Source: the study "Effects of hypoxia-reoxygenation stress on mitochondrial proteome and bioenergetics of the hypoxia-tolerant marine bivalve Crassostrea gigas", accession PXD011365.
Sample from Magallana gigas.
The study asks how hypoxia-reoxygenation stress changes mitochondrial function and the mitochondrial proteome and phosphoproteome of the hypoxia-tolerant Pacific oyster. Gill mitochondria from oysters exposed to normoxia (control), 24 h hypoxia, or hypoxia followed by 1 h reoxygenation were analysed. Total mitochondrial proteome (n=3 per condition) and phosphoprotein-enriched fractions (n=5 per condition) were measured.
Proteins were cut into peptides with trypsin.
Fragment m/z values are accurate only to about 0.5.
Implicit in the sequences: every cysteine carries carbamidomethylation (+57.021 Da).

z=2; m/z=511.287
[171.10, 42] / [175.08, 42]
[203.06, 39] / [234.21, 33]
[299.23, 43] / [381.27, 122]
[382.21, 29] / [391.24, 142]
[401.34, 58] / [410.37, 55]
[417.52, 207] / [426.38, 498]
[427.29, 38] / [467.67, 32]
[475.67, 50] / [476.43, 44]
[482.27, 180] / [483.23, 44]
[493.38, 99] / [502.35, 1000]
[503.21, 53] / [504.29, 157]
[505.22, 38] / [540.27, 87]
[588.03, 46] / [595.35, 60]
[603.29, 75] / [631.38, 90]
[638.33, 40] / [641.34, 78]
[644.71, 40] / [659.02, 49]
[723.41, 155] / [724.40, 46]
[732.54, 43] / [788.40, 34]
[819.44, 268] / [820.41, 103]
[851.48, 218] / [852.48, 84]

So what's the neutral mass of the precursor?
Evaluating 2 × (m/z − 1.00728) gives 1020.559 Da.

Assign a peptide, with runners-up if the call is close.
AVQQLTFSK [confident]

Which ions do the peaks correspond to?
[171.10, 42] b2 / [175.08, 42] unassigned
[203.06, 39] unassigned / [234.21, 33] y2
[299.23, 43] b3 / [381.27, 122] y3
[382.21, 29] y3 M+1 / [391.24, 142] unassigned
[401.34, 58] unassigned / [410.37, 55] unassigned
[417.52, 207] unassigned / [426.38, 498] y7(2+)
[427.29, 38] unassigned / [467.67, 32] unassigned
[475.67, 50] unassigned / [476.43, 44] unassigned
[482.27, 180] y4 / [483.23, 44] y4 M+1
[493.38, 99] unassigned / [502.35, 1000] precursor-18(2+)
[503.21, 53] unassigned / [504.29, 157] unassigned
[505.22, 38] unassigned / [540.27, 87] b5
[588.03, 46] unassigned / [595.35, 60] y5
[603.29, 75] unassigned / [631.38, 90] unassigned
[638.33, 40] unassigned / [641.34, 78] b6
[644.71, 40] unassigned / [659.02, 49] unassigned
[723.41, 155] y6 / [724.40, 46] y6 M+1
[732.54, 43] unassigned / [788.40, 34] b7
[819.44, 268] unassigned / [820.41, 103] unassigned
[851.48, 218] y7 / [852.48, 84] y7 M+1

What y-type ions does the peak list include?
y2, y3, y4, y5, y6 and y7.

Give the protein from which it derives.
MACPF domain-containing protein (A0A8W8IH43), residues 264 to 272 (other genes whose proteins hold it: 1).

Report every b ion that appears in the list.
b2, b3, b5, b6 and b7.

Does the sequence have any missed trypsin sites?
None.